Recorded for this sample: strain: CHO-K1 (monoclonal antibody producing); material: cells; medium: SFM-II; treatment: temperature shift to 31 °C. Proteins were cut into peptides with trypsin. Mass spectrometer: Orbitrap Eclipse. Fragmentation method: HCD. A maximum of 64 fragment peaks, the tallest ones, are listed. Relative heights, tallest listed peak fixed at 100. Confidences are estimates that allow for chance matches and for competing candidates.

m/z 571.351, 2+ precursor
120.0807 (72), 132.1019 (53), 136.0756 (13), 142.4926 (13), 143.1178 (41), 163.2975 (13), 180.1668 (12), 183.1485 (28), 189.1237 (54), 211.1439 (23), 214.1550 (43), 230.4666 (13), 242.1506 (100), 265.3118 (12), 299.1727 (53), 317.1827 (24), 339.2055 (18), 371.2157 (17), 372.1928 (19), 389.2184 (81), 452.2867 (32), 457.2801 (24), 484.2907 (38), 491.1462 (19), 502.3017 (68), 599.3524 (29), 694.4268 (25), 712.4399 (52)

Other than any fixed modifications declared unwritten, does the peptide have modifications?
No, nothing to report.

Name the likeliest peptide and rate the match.
QIFIPILQGL (confidence 99%)

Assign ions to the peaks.
242.1506: b2
389.2184: b3
120.0807: imm F
502.3017: b4
189.1237: y2
299.1727: y3-H2O
132.1019: y1
712.4399: b6
214.1550: a2
484.2907: b4-H2O
452.2867: int. PILQ
599.3524: b5
183.1485: int. IP-CO
694.4268: b6-H2O
317.1827: y3
211.1439: int. IP
372.1928: b3-NH3

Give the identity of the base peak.
Ion: b2. m/z: 242.1506. Corresponds to the first 2 residues (QI), charge 1+.

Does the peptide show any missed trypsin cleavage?
It has none.